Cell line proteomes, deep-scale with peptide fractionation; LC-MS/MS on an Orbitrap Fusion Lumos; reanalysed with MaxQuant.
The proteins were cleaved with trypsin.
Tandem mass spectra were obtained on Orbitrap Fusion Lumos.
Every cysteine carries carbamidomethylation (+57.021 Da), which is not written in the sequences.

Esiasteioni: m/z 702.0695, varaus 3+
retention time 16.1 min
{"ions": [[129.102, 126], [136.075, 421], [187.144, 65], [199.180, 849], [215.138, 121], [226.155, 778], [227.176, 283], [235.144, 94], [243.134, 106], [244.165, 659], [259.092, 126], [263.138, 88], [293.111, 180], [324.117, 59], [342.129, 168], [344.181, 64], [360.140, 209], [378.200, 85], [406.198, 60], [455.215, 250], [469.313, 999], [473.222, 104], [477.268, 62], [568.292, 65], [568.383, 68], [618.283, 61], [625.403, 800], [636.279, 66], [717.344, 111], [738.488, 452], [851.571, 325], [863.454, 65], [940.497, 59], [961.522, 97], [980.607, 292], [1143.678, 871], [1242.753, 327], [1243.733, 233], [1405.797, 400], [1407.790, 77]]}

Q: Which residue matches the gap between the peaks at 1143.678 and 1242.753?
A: The residue matching the gap of 99.075 is valine (V), residue mass 99.068.

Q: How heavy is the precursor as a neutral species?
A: It comes to 2103.187 Da, via (m/z − 1.00728) × 3.

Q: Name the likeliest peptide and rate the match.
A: ILEETLYVYELLGVPKPK (very high, 99%)

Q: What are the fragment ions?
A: 244.165 [y2+] | 469.313 [y4+] | 568.383 [y5+] | 625.403 [y6+] | 738.488 [y7+] | 851.571 [y8+] | 980.607 [y9+] | 1143.678 [y10+] | 1242.753 [y11+] | 1405.797 [y12+] | 227.176 [b2+] | 961.522 [b8+] | 129.102 [y1-H2O+] | 226.155 [y2-H2O+] | 568.292 [b5-H2O+] | 199.180 [a2+] | 187.144 [int. TL-CO] | 215.138 [int. TL] | 235.144 [int. YV-CO] | 243.134 [int. LE] | 259.092 [int. EE] | 263.138 [int. YV] | 293.111 [int. YE] | 342.129 [int. EET-H2O] | 344.181 [int. ETL] | 360.140 [int. EET] | 378.200 [int. TLY] | 406.198 [int. YEL] | 473.222 [int. LEET] | 477.268 [int. TLYV] | 136.075 [immonium Y]

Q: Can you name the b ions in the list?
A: b2 and b8.

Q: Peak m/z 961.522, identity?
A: The signal at m/z 961.522 corresponds to b8+, namely the first 8 residues (ILEETLYV), charge 1+.

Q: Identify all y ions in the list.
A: y2, y4, y5, y6, y7, y8, y9, y10, y11 and y12.

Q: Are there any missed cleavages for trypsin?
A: None were missed.